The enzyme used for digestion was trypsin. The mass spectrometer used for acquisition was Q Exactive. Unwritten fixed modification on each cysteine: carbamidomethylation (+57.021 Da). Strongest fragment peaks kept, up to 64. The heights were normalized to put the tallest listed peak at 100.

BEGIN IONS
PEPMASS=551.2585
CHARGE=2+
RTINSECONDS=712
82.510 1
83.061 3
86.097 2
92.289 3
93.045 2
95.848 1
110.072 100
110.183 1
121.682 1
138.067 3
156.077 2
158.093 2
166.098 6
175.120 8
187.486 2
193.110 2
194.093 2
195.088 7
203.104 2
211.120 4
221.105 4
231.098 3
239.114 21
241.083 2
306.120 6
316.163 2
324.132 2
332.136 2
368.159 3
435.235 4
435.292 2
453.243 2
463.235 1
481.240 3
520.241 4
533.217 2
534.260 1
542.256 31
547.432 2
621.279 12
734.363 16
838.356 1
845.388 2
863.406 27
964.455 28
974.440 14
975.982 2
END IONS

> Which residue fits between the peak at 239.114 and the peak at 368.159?
Between the peaks lies a gap of 129.045, matching glutamate (E), for which the residue mass is 129.043.

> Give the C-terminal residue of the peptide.
Arginine, symbol R.

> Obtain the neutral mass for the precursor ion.
A neutral mass of 1100.502 Da follows from (m/z − 1.00728) × 2.

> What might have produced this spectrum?
1. HTELAGCSAR, firm, 99%

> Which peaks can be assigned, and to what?
imm. L/I	86.097
imm. H	110.072
y1-NH3	158.093
y1	175.120
int TE-CO	203.104
a2	211.120
b2-H2O	221.105
int TE	231.098
b2	239.114
y3-NH3	316.163
b3	368.159
a4	453.243
b4-H2O	463.235
b4	481.240
y5-NH3	533.217
precursor-H2O 2+	542.256
y6	621.279
y7	734.363
b8-H2O	838.356
y8-H2O	845.388
y8	863.406
y9	964.455